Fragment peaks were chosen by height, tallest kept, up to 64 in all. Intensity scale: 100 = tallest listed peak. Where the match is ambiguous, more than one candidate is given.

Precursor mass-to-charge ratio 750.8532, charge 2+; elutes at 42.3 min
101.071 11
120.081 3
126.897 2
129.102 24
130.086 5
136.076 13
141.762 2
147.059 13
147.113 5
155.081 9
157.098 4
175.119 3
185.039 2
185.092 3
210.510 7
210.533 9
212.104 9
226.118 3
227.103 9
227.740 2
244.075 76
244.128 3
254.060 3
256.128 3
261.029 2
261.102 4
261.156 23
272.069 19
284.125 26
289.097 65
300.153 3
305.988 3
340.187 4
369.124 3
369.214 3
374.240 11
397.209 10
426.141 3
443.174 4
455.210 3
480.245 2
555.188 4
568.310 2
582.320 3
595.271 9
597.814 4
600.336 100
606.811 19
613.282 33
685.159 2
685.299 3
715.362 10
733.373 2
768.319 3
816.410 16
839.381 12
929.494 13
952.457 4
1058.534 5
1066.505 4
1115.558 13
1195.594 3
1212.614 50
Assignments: -
Sequences that fit: not identified
Measured neutral mass: 1499.692 Da

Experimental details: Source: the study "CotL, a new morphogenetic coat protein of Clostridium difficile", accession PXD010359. Biological source: Clostridioides difficile 630. Conditions of this sample: strain: 630; material: spores; extract: total spore proteins, urea 8 M. The sample was digested using trypsin. The peptide ions were fragmented by HCD; the mass spectrometer was Q Exactive HF.